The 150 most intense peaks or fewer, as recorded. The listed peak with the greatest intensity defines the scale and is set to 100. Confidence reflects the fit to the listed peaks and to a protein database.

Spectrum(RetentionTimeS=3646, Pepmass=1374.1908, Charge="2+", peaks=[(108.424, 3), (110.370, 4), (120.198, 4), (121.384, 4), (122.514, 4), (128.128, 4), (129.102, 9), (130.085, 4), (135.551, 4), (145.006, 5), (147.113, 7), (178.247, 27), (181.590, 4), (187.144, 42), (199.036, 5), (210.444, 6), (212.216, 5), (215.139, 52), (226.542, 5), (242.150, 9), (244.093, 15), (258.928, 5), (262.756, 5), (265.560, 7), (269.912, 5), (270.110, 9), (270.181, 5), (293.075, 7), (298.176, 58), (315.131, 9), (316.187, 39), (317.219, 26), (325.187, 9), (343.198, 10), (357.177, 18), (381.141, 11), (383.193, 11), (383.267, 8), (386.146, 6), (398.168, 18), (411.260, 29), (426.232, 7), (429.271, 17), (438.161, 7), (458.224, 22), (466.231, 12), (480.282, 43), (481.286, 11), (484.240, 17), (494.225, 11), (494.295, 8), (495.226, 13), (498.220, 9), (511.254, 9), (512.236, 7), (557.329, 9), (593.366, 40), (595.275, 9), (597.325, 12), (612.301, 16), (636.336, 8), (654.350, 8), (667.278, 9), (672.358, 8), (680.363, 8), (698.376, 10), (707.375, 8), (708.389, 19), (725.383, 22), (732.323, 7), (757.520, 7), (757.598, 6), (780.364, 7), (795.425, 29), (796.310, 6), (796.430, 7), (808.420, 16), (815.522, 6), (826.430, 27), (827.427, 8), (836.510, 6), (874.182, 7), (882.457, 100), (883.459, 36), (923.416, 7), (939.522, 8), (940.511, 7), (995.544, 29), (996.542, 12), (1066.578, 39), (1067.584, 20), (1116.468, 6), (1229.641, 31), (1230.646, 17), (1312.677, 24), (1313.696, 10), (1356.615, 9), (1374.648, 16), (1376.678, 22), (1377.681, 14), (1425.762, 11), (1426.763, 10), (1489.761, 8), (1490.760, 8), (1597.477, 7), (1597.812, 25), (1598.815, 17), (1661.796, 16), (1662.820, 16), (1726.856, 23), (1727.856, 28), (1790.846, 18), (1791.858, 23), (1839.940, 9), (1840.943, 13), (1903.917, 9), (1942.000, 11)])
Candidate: TLTLQDATIEGDIM(+15.99)YAISSDIYGLK
Conf.: very strong, 99%
Alternatives: -
Modified residues: oxidation on M14
Calculated monoisotopic mass: 2746.3623 Da
Precursor mass error: +1.7 ppm
Intensity explained: 70%
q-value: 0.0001
Annotated peaks: 129.102 y1-H2O, 130.085 y1-NH3, 147.113 y1, 187.144 a2, 215.139 b2, 242.150 internal-LQ, 244.093 internal-QD, 298.176 b3-H2O, 315.131 internal-QDA, 316.187 b3, 317.219 y3, 325.187 internal-TLQ-H2O, 343.198 internal-TLQ, 357.177 internal-LQD, 411.260 b4-H2O, 429.271 b4, 458.224 internal-TLQD, 480.282 y4, 481.286 y4 M+1, 495.226 internal-IM(+15.99)YA, 557.329 b5, 593.366 y5, 654.350 b6-H2O, 672.358 b6, 708.389 y6, 725.383 b7-H2O, 795.425 y7, 796.430 y7 M+1, 826.430 b8-H2O, 827.427 b8-H2O M+1, 882.457 y8, 883.459 y8 M+1, 939.522 b9-H2O, 995.544 y9, 996.542 y9 M+1, 1066.578 y10, 1067.584 y10 M+1, 1229.641 y11, 1230.646 y11 M+1, 1312.677 y12-CH4SO, 1376.678 y12, 1377.681 y12 M+1, 1425.762 y13-CH4SO, 1426.763 y13-CH4SO M+1, 1489.761 y13, 1490.760 y13 M+1, 1597.812 y15-CH4SO, 1598.815 y15-CH4SO M+1, 1661.796 y15, 1726.856 y16-CH4SO, 1727.856 y16-CH4SO M+1, 1790.846 y16, 1791.858 y16 M+1, 1839.940 y17-CH4SO, 1840.943 y17-CH4SO M+1

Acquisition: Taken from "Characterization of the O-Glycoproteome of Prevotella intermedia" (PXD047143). The sample was obtained from Prevotella intermedia ATCC 25611 = DSM 20706. Enzymatic digestion was performed using trypsin. For these measurements the instrument was Orbitrap Fusion Lumos.